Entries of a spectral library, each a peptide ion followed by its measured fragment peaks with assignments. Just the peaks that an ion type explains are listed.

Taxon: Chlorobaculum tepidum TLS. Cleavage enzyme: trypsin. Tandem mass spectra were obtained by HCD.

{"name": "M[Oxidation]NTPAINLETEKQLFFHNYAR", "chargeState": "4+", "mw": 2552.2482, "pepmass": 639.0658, "peak_mz": [198.087,262.085,363.133,523.261,660.321,662.352,731.045,777.395,807.390,841.916,898.462,954.456,1012.023,1067.539,1553.786], "h": [44,100,28,52,38,28,43,83,62,30,30,58,38,43,25], "label": ["b2-CH4SO","b2","b3","y4","y5","y10 2+","y18 3+","y12 2+","y6","y13 2+","y14 2+","y7","y16 2+","y8","y12"]}
How sure: fairly high, 90%

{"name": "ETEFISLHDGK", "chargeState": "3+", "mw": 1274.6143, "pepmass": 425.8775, "peak_mz": [203.103,204.134,213.087,228.614,231.098,319.160,320.172,328.672,338.182,342.129,366.178,385.215,438.210,453.210,456.221,569.304,656.337,751.415,769.421], "h": [19,34,24,9,13,19,14,19,20,11,13,10,16,26,70,18,100,31,24], "label": ["a2","y2","b2-H2O","y4 2+","b2","y3","SLH-H2O internal","y6 2+","SLH internal","b3-H2O","LHD internal","y7 2+","y4-H2O","SLHD internal","y4","y5","y6","y7-H2O","y7"]}
How sure: high, 99%

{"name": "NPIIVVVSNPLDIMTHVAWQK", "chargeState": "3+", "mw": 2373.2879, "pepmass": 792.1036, "peak_mz": [183.149,184.108,185.165,195.076,199.144,199.180,202.082,211.144,212.103,213.160,227.175,257.161,258.145,275.171,283.140,297.192,298.213,301.151,307.177,308.161,312.228,324.228,325.187,326.171,326.244,421.245,423.297,438.271,461.251,520.313,532.288,537.340,631.356,636.408,719.879,735.477,768.413,776.900,820.416,820.918,869.462,869.951,919.486,1000.503,1113.587,1228.614,1341.698,1438.750,1552.792,1639.825], "h": [27,11,9,14,33,8,8,20,34,25,11,8,12,11,6,9,9,6,17,62,18,13,100,29,6,17,8,32,14,11,24,20,12,13,29,6,16,6,7,9,21,7,7,32,23,34,10,59,8,14], "label": ["PI-CO internal","a2","IV-CO internal","b2-NH3","VV internal","II-CO internal","SN internal","PI internal","b2","IV internal","II internal","y2-H2O","y2-NH3","y2","VSN-H2O internal","a3","VVV internal","VSN internal","b3-H2O","b3-NH3","IVV internal","PII internal","b3","PLD internal","IIV internal","b4-NH3","PIIV internal","b4","y3","b5-NH3","y4","b5","y5","b6","y12 2+","b7","y6","y13 2+","y14 2+","y14 2+ isotope","y7","y15 2+","y16 2+","y8","y9","y10","y11","y12","y13","y14"]}
How sure: high, 99%